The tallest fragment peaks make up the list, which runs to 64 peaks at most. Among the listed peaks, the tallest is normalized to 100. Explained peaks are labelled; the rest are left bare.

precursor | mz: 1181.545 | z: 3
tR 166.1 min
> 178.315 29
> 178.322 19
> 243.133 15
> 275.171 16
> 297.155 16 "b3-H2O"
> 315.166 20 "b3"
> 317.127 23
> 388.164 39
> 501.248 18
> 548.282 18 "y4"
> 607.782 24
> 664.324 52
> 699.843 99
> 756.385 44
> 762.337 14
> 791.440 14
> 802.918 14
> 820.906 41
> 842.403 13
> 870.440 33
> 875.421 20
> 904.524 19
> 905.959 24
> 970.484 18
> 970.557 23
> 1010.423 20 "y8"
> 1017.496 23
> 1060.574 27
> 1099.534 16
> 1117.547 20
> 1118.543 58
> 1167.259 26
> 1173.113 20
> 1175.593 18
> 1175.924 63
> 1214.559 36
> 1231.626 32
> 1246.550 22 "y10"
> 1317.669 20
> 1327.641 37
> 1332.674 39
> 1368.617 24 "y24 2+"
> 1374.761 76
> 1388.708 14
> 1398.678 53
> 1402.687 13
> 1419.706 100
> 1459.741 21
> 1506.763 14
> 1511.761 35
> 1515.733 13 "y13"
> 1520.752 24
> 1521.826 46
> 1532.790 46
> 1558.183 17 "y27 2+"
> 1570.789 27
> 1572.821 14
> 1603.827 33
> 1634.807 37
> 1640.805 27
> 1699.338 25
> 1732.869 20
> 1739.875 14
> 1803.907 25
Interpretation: VTNLTDYGC[Carbamidomethyl]FAELEEGVEGLVHVSEMDWTNK
Probability: 60%
Neutral mass: 3541.613 Da

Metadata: Recorded for this sample: organism: Homo sapiens; method: Orbitrap Fusion Lumos, trypsin digest, EThcD. The peptides result from digestion with trypsin. The technique used to fragment the peptides was HCD.